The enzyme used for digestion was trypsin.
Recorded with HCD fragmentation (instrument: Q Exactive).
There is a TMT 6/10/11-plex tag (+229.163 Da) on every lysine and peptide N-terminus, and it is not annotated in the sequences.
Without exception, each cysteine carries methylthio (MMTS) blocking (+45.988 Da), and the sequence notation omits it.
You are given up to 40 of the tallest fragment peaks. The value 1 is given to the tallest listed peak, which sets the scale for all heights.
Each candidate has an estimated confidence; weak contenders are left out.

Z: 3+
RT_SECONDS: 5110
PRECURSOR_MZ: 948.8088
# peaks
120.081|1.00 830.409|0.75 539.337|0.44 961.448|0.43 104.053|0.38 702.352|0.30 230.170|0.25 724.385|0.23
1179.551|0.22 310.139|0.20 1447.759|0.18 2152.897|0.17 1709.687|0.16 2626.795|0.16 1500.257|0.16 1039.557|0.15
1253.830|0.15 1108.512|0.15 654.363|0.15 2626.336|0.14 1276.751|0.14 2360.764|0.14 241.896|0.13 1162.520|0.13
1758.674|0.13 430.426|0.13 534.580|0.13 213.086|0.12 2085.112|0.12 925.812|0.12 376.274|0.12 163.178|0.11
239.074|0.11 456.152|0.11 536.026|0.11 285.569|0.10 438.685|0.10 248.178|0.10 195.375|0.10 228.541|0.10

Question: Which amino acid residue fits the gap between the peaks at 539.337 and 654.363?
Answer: Measured gap 115.026 versus residue mass 115.027: a match to aspartate (D).

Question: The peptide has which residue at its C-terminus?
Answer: K, lysine.

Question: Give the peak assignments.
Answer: 104.053 M immonium, 120.081 F immonium, 213.086 internal-PD, 230.170 tag ion, 310.139 internal-PPD, 376.274 y1, 539.337 y2, 654.363 y3, 702.352 b4, 724.385 y11++, 830.409 b5, 961.448 b6, 1039.557 y7, 1108.512 b7, 1162.520 b8-NH3, 1179.551 b8, 1447.759 y11

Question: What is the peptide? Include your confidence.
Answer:
1) DEIDQMFAAFPPDVTGNLDYK: 99%